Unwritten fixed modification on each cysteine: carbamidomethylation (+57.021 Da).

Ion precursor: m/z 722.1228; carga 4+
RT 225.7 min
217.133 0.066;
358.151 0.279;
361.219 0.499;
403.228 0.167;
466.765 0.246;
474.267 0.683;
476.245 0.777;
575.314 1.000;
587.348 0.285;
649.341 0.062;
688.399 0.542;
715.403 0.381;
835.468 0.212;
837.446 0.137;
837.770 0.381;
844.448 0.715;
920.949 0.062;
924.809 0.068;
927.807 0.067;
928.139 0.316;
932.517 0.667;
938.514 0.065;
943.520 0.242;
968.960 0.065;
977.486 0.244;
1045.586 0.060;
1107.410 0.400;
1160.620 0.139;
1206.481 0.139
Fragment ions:
b3	358.151
y3	361.219
y8^2	466.765
y4	476.245
y5	575.314
y11^2	649.341
y6	688.399
y7	835.468
b16^2	920.949
y8	932.517
b17-NH3^2	968.960
b17^2	977.486
y9	1045.586
y10	1160.620
Possible sequences:
1. NGWQSTHTVVEVLHHDLPFLVDSVR, probable, 90%
Mods: none; Elemental formula: C130H197N37O38; Theoretical neutral mass: 2884.4620 Da; Mass error: +0.0 ppm; Backbone bonds with an ion: 10 of 24; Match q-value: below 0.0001; From protein: NAD-specific glutamate dehydrogenase (gdhB, Q88L55); Organism: Pseudomonas putida; Measured neutral mass: 2884.462 Da; Residues the ladder does not order: N1-W3, Q4-H14, S23-R25

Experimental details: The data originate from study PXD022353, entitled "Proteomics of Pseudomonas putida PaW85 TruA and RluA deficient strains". The sample comes from Pseudomonas putida KT2440. Enzyme: trypsin. Acquisition was done on LTQ Orbitrap XL.